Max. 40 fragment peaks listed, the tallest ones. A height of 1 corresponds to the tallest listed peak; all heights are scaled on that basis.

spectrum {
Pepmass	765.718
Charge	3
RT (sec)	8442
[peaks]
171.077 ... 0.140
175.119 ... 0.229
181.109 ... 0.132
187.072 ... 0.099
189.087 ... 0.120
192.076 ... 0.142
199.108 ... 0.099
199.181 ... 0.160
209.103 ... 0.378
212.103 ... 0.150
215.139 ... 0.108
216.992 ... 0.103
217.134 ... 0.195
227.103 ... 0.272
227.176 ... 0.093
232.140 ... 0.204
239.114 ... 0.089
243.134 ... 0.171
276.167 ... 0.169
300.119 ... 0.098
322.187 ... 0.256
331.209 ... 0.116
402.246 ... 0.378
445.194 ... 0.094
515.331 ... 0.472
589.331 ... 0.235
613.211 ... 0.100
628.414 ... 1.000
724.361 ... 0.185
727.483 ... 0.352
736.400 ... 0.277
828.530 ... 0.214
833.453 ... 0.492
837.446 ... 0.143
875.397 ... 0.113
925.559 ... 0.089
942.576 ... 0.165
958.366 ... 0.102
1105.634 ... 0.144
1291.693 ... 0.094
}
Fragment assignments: 171.077 b2-18, 175.119 y1, 187.072 internal EG, 189.087 b2, 199.181 internal II-28, 215.139 internal EI-28, 227.176 internal II, 232.140 y2, 243.134 internal EI, 300.119 b3-18, 331.209 y3, 402.246 y4, 445.194 internal SDEI, 515.331 y5, 628.414 y6, 727.483 y7, 828.530 y8, 875.397 b8, 942.576 y9, 1105.634 y10, 1291.693 y12
Proposed peptides:
- STESDEIIEGEYNTVLIAVGR (confidence 0.99)
Modifications: none
Chemical formula: C98H159N25O38
Calculated mass: 2294.1278 Da
Matched intensity: 56%
Cleavages seen: 13 of 20
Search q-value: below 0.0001

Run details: The sample analysed here came from Dicentrarchus labrax. Conditions of this sample: material: liver; time: 85 days of feeding. Proteins were digested with trypsin. The mass spectrometer was Q Exactive.